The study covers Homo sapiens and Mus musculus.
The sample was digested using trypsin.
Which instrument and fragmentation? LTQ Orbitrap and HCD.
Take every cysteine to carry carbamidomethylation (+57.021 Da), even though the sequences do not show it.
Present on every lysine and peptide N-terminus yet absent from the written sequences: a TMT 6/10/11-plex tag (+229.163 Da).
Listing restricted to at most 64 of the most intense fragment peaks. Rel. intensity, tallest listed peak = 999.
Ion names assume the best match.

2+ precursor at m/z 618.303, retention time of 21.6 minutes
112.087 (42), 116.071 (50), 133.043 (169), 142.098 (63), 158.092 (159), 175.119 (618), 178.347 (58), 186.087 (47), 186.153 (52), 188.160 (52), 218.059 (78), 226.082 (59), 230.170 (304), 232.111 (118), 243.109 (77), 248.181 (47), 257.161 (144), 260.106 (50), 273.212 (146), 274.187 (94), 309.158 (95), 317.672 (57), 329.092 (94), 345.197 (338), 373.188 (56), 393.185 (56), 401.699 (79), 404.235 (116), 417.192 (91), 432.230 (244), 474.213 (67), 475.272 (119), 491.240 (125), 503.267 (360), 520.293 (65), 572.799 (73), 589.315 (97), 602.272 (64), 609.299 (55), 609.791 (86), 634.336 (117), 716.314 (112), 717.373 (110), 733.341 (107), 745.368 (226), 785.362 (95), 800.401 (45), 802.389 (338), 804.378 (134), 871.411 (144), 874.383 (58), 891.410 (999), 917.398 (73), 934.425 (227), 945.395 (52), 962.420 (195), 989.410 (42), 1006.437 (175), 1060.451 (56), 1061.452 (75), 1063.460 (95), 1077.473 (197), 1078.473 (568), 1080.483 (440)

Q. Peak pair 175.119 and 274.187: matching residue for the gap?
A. Delta = 99.068; match: valine (V) (residue mass 99.068).

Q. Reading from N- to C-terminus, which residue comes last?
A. Residue: arginine (R).

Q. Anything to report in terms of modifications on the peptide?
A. The answer is no.

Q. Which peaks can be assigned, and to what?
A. immonium R-NH3 = 112.087 | immonium C(cam) = 133.043 | y1-NH3 = 158.092 | y1 = 175.119 | int AN = 186.087 | int GC = 218.059 | whole tag = 230.170 | int CV-CO = 232.111 | int NQ = 243.109 | y2-NH3 = 257.161 | int CV = 260.106 | y2 = 274.187 | b1 = 345.197 | a2 = 404.235 | y3-NH3 = 417.192 | b2 = 432.230 | y4-NH3 = 474.213 | a3 = 475.272 | y4 = 491.240 | b3 = 503.267 | y5-NH3 = 602.272 | prec-H2O^2 = 609.299 | prec-NH3^2 = 609.791 | y6-NH3 = 716.314 | a5 = 717.373 | y6 = 733.341 | b5 = 745.368 | b6-NH3 = 785.362 | b6 = 802.389 | y7 = 804.378 | y8-NH3 = 874.383 | y8 = 891.410 | a7 = 934.425 | b7-NH3 = 945.395 | b7 = 962.420

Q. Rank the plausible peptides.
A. DSANQGCVR
Confidence: 0.99